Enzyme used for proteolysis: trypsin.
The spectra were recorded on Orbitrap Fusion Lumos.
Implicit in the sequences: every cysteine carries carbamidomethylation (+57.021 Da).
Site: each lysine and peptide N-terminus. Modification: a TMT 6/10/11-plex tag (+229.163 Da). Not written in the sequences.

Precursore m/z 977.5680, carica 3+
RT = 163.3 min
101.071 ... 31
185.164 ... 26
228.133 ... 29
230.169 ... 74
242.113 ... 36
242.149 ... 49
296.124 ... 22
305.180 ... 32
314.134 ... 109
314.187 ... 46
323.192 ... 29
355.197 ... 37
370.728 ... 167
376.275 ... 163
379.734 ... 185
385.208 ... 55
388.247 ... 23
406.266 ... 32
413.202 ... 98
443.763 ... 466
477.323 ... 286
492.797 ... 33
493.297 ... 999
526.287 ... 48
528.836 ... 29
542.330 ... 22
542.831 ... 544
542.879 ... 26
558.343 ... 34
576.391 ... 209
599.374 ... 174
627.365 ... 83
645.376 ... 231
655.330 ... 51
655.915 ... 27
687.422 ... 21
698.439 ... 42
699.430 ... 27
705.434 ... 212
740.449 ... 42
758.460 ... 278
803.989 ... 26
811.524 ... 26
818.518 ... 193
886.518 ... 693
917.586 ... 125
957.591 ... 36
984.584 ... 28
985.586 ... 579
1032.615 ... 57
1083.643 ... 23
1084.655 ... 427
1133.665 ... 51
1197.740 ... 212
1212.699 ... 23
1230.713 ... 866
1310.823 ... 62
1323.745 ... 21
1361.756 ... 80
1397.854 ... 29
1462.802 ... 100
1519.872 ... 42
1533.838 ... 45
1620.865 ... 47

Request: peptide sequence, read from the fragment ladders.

Charge 3+ and m/z 977.5680 put the neutral mass of the precursor at 2929.682 Da.

y ions read from the C-terminal end; the starting point is water plus a proton (19.018):
y1 376.275: +357.257 = K(+229.16)
y2 477.323: +101.048 = T
y3 576.391: +99.068 = V
y4 705.434: +129.043 = E
y5 818.518: +113.084 = L/I
y6 917.586: +99.068 = V
y7 1032.615: +115.029 = D
y8 1133.665: +101.050 = T
y9 1230.713: +97.048 = P
y10 1361.756: +131.043 = M
y11 1462.802: +101.046 = T
y12 1533.838: +71.036 = A
y13 1620.865: +87.027 = S
Last y -> MH+ (whole peptide): 1309.82 = residues not identified by this step

Take a proton (1.007) as the start and read the b series from the N-terminus:
b? 558.343: +557.336 = residues not identified by this step
b? 645.376: +87.033 = S
b? 758.460: +113.084 = L/I
b? 886.518: +128.058 = Q
b? 985.586: +99.068 = V
b? 1084.655: +99.069 = V
b? 1197.740: +113.085 = L/I
b? 1310.823: +113.083 = L/I
b? 1397.854: +87.031 = S

Together the steps give <gap 557.336>SLQVVLLSATMPTDVLEVTK, with each open stretch written as its mass. I and L are not distinguished.

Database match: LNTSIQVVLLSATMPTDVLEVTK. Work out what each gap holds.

557.336 = [TMT6plex]-LNT (calculated 557.338)
Its calculated mass is 2929.682 Da, and the precursor gives 2929.682.

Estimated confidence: 99%
Assignments: y9+ = 1230.71, b6+ = 886.52, b7+ = 985.59, b8+ = 1084.66, y2+ = 477.32, b5+ = 758.46, b4+ = 645.38, y4+ = 705.43, b9+ = 1197.74, y3+ = 576.39, y5+ = 818.52, y1+ = 376.28, y6+ = 917.59, internal PTD = 314.13, y11+ = 1462.80, internal PTDV = 413.20, b4-H2O+ = 627.37, y10+ = 1361.76, cleaved tag = 230.17, b10+ = 1310.82, y7+ = 1032.62, y8+ = 1133.67, internal PTDVLE = 655.33, internal IQ = 242.15, internal PTDVL = 526.29, y13+ = 1620.87, y12+ = 1533.84, b5-H2O+ = 740.45, a7+ = 957.59, b3+ = 558.34, imm. Q = 101.07, internal QV = 228.13, b11+ = 1397.85, y9-H2O+ = 1212.70, internal PTD-H2O = 296.12, y4-H2O+ = 687.42